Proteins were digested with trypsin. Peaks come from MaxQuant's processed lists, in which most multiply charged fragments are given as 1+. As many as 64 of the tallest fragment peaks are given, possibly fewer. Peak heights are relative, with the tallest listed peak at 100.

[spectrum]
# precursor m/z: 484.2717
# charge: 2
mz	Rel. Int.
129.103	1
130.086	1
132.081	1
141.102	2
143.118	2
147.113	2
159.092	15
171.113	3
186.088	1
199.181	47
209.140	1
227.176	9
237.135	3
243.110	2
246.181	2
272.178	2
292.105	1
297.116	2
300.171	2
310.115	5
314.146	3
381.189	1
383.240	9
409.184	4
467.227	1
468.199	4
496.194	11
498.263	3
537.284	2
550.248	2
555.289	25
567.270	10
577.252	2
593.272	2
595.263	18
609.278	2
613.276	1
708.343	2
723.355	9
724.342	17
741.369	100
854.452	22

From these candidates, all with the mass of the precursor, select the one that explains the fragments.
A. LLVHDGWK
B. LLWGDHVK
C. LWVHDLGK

Answer: B (LLWGDHVK).

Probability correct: 99%
Peak identities:
mz,ion
129.103,y(1)-H2O
130.086,y(1)-NH3
147.113,y(1)
159.092,imm W
199.181,a(2)
209.140,int(HV-CO)
227.176,b(2)
237.135,int(HV)
246.181,y(2)
272.178,int(LW-CO)
300.171,int(LW)
310.115,int(GDH)
383.240,y(3)
409.184,int(GDHV)
496.194,int(WGDH)
498.263,y(4)
537.284,y(5)-H2O
555.289,y(5)
723.355,y(6)-H2O
724.342,y(6)-NH3
741.369,y(6)
854.452,y(7)